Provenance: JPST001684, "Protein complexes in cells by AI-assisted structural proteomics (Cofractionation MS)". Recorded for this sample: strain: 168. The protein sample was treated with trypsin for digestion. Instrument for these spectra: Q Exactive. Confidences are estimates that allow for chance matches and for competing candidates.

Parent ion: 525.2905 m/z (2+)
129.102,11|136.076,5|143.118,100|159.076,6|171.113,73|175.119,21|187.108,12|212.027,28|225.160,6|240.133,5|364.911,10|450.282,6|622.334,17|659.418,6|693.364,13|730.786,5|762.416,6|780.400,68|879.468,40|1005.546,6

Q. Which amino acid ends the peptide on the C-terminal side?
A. R (arginine).

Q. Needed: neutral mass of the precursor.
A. By the relation M = (m/z − 1.00728) × 2, M is 1048.566 Da.

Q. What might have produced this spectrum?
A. AVVSAGDFKR - 0.99

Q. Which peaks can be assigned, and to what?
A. a2 at 143.118; internal SA at 159.076; b2 at 171.113; y1 at 175.119; internal VS at 187.108; y3 at 450.282; y5 at 622.334; y6 at 693.364; y7 at 780.400; y8 at 879.468

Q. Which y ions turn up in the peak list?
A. y1, y3, y5, y6, y7 and y8.

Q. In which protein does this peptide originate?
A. Large ribosomal subunit protein bL35 (rpmI, P55874), residues 48 to 57.